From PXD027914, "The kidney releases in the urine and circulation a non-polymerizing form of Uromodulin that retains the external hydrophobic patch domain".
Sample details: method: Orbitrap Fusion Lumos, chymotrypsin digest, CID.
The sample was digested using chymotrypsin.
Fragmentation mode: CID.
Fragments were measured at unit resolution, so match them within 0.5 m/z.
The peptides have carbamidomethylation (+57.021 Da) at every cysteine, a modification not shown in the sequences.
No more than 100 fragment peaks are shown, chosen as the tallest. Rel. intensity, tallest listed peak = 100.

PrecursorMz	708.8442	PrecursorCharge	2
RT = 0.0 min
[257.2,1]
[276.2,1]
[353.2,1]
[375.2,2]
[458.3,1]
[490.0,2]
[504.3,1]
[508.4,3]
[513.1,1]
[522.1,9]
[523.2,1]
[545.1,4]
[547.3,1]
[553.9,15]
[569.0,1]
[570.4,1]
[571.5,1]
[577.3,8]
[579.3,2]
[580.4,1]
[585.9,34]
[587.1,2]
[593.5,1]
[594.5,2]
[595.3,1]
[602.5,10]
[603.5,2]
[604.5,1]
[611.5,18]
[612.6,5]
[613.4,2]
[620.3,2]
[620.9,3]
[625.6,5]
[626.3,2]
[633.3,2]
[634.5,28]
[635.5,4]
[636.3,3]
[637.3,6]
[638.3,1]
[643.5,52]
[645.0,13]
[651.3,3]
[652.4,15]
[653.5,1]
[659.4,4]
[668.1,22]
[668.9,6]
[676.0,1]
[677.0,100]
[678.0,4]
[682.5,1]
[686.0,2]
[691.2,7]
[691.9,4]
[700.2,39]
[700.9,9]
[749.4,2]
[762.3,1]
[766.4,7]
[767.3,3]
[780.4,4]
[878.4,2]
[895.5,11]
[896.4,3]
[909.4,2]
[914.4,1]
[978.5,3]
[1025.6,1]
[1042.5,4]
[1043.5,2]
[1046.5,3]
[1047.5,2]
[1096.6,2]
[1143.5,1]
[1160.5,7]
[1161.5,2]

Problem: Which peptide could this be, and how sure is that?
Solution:
1. KKNHEEEM[Oxidation]KDL | very strong, 99%

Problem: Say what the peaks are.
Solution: 375.2: y3; 508.4: b4; 522.1: y4 or b8²⁺; 585.9: b9²⁺; 620.3: b5-NH3; 633.3: y5-H2O; 637.3: b5; 638.3: b5 13C; 643.5: b10²⁺; 645.0: y10²⁺; 651.3: y5; 700.2: precursor-H2O²⁺; 766.4: b6; 767.3: b6 13C; 780.4: y6; 895.5: b7; 896.4: b7 13C; 909.4: y7; 1042.5: b8; 1043.5: b8 13C; 1046.5: y8; 1047.5: y8 13C; 1160.5: y9; 1161.5: y9 13C

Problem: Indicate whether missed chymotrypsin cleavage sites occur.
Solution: Count: 0.